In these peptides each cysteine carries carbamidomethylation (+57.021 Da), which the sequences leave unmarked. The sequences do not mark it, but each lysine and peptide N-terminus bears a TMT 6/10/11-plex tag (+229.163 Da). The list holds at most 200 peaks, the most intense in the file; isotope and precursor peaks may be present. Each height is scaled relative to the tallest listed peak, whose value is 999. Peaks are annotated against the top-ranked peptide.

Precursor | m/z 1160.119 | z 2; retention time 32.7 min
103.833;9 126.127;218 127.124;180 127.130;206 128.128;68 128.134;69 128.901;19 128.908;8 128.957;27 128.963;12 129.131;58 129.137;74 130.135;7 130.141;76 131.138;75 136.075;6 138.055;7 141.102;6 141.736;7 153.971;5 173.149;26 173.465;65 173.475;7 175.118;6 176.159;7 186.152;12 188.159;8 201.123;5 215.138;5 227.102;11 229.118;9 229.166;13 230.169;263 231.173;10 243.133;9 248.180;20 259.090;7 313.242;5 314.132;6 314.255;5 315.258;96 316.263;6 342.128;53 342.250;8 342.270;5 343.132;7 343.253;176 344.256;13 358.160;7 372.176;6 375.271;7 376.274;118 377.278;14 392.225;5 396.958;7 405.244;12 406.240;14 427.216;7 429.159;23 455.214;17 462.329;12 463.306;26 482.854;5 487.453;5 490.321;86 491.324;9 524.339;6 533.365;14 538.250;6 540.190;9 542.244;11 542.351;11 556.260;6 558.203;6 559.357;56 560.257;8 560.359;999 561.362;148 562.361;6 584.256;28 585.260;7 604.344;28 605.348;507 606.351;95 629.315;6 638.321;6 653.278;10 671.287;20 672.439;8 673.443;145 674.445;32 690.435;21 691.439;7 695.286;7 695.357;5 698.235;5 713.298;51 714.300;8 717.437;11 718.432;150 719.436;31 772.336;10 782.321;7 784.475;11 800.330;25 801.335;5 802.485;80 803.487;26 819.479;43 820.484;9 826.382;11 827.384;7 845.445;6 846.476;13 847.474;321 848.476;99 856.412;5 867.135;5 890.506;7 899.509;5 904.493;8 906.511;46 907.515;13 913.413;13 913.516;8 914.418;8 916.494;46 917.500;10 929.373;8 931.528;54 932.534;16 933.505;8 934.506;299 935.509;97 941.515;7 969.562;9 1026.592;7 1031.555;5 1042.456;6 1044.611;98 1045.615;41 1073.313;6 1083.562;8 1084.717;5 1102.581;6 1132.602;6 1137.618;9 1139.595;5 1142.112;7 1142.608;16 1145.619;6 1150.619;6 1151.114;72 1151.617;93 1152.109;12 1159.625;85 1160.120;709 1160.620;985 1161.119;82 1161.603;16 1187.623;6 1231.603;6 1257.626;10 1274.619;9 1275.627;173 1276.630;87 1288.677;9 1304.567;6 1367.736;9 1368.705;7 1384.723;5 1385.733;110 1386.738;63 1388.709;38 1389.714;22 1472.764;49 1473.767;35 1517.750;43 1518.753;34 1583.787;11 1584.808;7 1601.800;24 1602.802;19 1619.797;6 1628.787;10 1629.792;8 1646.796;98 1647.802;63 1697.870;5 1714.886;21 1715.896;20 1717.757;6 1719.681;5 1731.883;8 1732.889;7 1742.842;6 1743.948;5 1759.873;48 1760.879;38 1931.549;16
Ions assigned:
- y1, 376.27
- y2, 463.31
- y3, 560.36
- y4, 673.44
- y5, 802.49
- y6, 931.53
- y7, 1044.61
- y9, 1288.68
- y10, 1385.73
- y11, 1472.76
- y12, 1601.80
- y13, 1714.89
- b1, 343.25
- b2, 490.32
- b3, 605.35
- b4, 718.43
- b5, 847.47
- b6, 934.51
- b7, 1031.56
- b9, 1275.63
- b10, 1388.71
- b11, 1517.75
- b12, 1646.80
- b13, 1759.87
- y3-18, 542.35
- y5-18, 784.48
- y6-18, 913.52
- y7-18, 1026.59
- y10-17, 1368.71
- y12-18, 1583.79
- y13-17, 1697.87
- b6-18, 916.49
- b9-18, 1257.63
- b12-18, 1628.79
- a1, 315.26
- a2, 462.33
- a4, 690.44
- a5, 819.48
- a6, 906.51
- a13, 1731.88
- p-18(2+), 1151.11
- p(2+), 1160.12
- int. DI-28, 201.12
- int. IE-28, 215.14
- int. PE, 227.10
- int. DI, 229.12
- int. IE, 243.13
- int. EE, 259.09
- int. ESP, 314.13
- int. PED, 342.13
- int. DIE, 358.16
- int. LEE, 372.18
- int. IESP, 427.22
- int. SPED, 429.16
- int. PEDL, 455.21
- int. PEDLE, 584.26
- int. PEDLEE, 713.30
- tag ion, 230.17
- tag reporter, 126.13
- tag reporter, 127.12
- tag reporter, 127.13
- tag reporter, 128.13
- tag reporter, 128.13
- tag reporter, 129.13
- tag reporter, 129.14
- tag reporter, 130.14
- tag reporter, 130.14
- tag reporter, 131.14
- tag ion isotope, 231.17
- a1 isotope, 316.26
- int. PED isotope, 343.13
- b1 isotope, 344.26
- y1 isotope, 377.28
- b2 isotope, 491.32
- y3 isotope, 561.36
- y3 2nd isotope, 562.36
- int. PEDLE isotope, 585.26
- b3 isotope, 606.35
- y4 isotope, 674.45
- a4 isotope, 691.44
- int. PEDLEE isotope, 714.30
- b4 isotope, 719.44
- y5 isotope, 803.49
- a5 isotope, 820.48
- b5 isotope, 848.48
- a6 isotope, 907.52
- b6-18 isotope, 917.50
- y6 isotope, 932.53
- b6 isotope, 935.51
- y7 isotope, 1045.62
- p-18(2+) isotope, 1151.62
- p-18(2+) 2nd isotope, 1152.11
- p(2+) isotope, 1160.62
- p(2+) 2nd isotope, 1161.12
- b9 isotope, 1276.63
- y10 isotope, 1386.74
- b10 isotope, 1389.71
- y11 isotope, 1473.77
- b11 isotope, 1518.75
- y12 isotope, 1602.80
- b12-18 isotope, 1629.79
- b12 isotope, 1647.80
- y13 isotope, 1715.90
- a13 isotope, 1732.89
- b13 isotope, 1760.88
Candidate: IFDIESPEDLEEIPSK
Estimated confidence: secure
Modifications: only the fixed ones | Elemental formula: C99[13C]8H169N19[15N]2O35 | Calculated mass: 2318.2299 Da | Share of listed intensity explained: 89% | Cleavages seen: 14 of 15 | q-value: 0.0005 | Taxon: Chaetomium thermophilum

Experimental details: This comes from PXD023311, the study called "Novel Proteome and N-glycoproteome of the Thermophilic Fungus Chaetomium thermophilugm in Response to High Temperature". The biological material was derived from Thermochaetoides thermophila. Sample details: strain: CGMCC 3.17990; material: mycelium; medium: CCM medium; time: 3 days growth; temperature: 30, 50 and 55 °C mixed in one TMT set; fraction: 5. The digesting enzyme was trypsin. Acquisition details: instrument Q Exactive Plus, fragmentation HCD.